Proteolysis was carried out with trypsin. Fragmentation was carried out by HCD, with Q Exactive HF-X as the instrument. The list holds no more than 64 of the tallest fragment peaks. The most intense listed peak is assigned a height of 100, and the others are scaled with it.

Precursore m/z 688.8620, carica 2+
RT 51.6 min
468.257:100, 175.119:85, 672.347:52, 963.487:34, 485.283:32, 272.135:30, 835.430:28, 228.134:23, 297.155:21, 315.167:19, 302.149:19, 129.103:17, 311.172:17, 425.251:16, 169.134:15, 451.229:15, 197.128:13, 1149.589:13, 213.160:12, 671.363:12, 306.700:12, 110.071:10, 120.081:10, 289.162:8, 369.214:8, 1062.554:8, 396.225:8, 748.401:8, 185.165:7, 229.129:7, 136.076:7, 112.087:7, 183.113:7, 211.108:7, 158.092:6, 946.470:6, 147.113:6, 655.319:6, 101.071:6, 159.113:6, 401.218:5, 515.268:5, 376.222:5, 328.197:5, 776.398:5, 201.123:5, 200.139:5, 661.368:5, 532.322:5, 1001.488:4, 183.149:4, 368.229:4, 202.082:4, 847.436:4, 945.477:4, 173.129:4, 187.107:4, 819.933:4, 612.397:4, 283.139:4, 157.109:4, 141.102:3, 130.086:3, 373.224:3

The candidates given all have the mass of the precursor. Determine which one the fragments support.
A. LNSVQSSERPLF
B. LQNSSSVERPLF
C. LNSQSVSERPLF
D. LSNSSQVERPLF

Option A, LNSVQSSERPLF. Match counts for b and y ions: 11 for A, 4 for B, 9 for C and 7 for D.

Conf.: 0.99
Ion assignments:
376.222,y3
532.322,y4
661.368,y5
748.401,y6
835.430,y7
963.487,y8
1062.554,y9
1149.589,y10
228.134,b2
315.167,b3
1001.488,b9
945.477,y8-H2O
946.470,y8-NH3
211.108,b2-NH3
297.155,b3-H2O
396.225,b4-H2O
200.139,a2
101.071,Q immonium
112.087,R-NH3 immonium
120.081,F immonium